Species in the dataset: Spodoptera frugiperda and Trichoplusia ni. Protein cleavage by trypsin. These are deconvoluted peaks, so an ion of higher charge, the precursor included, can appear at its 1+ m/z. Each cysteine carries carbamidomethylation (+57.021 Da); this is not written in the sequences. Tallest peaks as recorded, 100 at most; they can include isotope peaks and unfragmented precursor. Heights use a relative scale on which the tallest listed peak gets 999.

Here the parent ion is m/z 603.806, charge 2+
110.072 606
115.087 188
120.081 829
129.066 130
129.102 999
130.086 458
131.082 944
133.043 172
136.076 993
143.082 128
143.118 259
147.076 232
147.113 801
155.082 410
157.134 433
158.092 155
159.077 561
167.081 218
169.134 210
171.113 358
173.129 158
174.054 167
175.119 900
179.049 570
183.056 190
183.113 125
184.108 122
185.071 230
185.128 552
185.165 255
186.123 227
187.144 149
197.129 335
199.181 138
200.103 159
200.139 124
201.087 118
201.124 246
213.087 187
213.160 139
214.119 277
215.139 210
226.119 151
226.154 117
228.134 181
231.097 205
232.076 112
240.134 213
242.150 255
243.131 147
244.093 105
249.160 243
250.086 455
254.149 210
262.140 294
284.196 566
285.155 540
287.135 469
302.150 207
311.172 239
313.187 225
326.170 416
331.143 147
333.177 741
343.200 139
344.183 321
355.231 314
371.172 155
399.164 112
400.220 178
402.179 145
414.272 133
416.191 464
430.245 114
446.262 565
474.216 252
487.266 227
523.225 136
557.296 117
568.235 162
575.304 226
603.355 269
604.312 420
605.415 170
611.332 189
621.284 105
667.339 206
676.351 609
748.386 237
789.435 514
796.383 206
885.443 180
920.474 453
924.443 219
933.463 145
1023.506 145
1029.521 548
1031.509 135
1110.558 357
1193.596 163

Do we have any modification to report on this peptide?
Nope.

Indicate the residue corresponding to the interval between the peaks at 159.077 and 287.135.
Observed difference: 128.058. Matching residue: glutamine (Q). Residue mass: 128.059.

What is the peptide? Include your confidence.
SAQMLTEIGEK
Certainty: 0.99

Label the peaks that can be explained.
129.102  y(1)-H2O
130.086  y(1)-NH3
131.082  a(2)
147.113  y(1)
159.077  b(2)
287.135  b(3)
326.170  int(LTE-H2O)
331.143  int(AQM)
333.177  y(3)
344.183  int(LTE)
446.262  y(4)
557.296  y(5)-H2O
575.304  y(5)
676.351  y(6)
789.435  y(7)
920.474  y(8)
1031.509  y(9)-NH3

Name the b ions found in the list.
b2 and b3.

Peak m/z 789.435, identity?
Peak at m/z 789.435, assigned y(7): the last 7 residues (LTEIGEK), charge 1+.